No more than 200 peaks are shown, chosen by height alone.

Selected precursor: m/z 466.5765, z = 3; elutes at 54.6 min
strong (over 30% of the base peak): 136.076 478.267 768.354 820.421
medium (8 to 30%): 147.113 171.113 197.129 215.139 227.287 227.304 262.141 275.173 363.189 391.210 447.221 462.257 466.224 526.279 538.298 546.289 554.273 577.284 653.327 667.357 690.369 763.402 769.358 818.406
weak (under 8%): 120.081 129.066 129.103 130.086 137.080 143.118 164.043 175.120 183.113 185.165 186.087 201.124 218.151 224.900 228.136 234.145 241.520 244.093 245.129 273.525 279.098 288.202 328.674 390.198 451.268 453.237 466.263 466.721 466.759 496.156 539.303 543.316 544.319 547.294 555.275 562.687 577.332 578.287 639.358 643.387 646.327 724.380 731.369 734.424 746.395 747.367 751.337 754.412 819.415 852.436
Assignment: RSFYLGQVGN[Deamidated]GAK (firm, 99%)
Elemental formula: C62H96N18O19
Precursor error: -1.6 ppm
Share of listed intensity explained: 35%
Cleavages seen: 10 of 12
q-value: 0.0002
Neutral mass: 1396.708 Da
Assignments: 136.076 immonium Y, 554.273 b4, 447.221 y5, 147.113 y1, 391.210 b3, 667.357 b5, 546.289 y6, 526.279 a4, 275.173 y3, 129.103 y1-H2O, 137.080 immonium Y M+1, 555.275 b4 M+1, 852.436 b7, 639.358 a5, 244.093 internal N[Deamidated]GA, 130.086 y1-NH3, 120.081 immonium F, 547.294 y6 M+1, 390.198 y4, 218.151 y2, 724.380 b6, 201.124 y2-NH3, 731.369 y8

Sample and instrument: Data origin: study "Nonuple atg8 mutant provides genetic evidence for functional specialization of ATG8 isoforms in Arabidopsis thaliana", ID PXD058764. Taxon: Arabidopsis thaliana. Recorded for this sample: strain: Col-0; material: seedlings, 7-day-old; extract: streptavidin pull-down of biotinylated proteins, on-bead trypsin digest. Protease used: trypsin. Fragment spectra were generated by HCD and measured on Orbitrap Exploris 480.